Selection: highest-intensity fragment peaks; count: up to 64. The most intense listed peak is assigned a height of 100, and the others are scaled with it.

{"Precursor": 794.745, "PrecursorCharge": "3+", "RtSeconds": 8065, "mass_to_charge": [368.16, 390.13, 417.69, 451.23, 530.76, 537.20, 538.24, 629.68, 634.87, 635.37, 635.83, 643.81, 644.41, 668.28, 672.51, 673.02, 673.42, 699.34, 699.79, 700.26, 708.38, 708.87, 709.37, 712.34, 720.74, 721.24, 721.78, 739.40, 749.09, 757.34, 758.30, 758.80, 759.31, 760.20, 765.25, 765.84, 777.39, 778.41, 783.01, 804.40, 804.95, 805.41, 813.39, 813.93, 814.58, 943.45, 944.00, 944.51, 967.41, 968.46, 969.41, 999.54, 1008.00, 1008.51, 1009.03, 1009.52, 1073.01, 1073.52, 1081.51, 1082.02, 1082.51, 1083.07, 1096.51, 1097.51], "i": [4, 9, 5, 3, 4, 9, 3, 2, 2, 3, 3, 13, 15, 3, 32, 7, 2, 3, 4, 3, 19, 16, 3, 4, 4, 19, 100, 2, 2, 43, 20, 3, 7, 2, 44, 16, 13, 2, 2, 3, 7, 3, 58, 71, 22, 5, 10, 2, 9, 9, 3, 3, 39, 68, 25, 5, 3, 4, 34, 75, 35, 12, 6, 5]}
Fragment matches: 368.16 y3 | 757.34 y6 | 967.41 y8 | 1096.51 y9 | 643.81 b9^2 | 708.38 b10^2 | 813.93 b12^2 | 944.00 b14^2 | 1008.51 b15^2 | 1082.02 b16^2 | 739.40 y6-H2O | 758.30 y6 isotope | 1097.51 y9 isotope
Sequence: TNGK(tmtpro)EPELLEPIPYEFMA
Probability: 0.90
Alternative assignments: none close
Mods: a TMTpro tag on K4; Molecular formula: C103[13C]7H169N21[15N]2O33S; Theoretical neutral mass: 2381.2149 Da; Share of listed intensity explained: 36%; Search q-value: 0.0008; From protein: Large ribosomal subunit protein eL21 (RPL21, P46778); Protein's organism: Homo sapiens; Precursor neutral mass: 2381.213 Da; Stretches of unproven order: T1-L9, P11-I12, P13-Y14, M17-A18

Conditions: The sample under study is from Homo sapiens. The sample: strain: Ramos; material: cells; extract: streptavidin enrichment of probe-labelled proteins (protein-directed ABPP); method: TMT multiplex, MS3, Orbitrap; multiplexed conditions: DMSO or competitors FWG-1A, FWG-1B, FWG-2A, FWG-2B (50 µM, 3 h) followed by alkyne probes FWG-3A, FWG-3B, FWG-4A, FWG-4B (10 µM, 1 h); fraction: 05. Proteins were subjected to digestion with trypsin. Dissociation method: CID. MS2 resolution: low (0.5 m/z tolerance).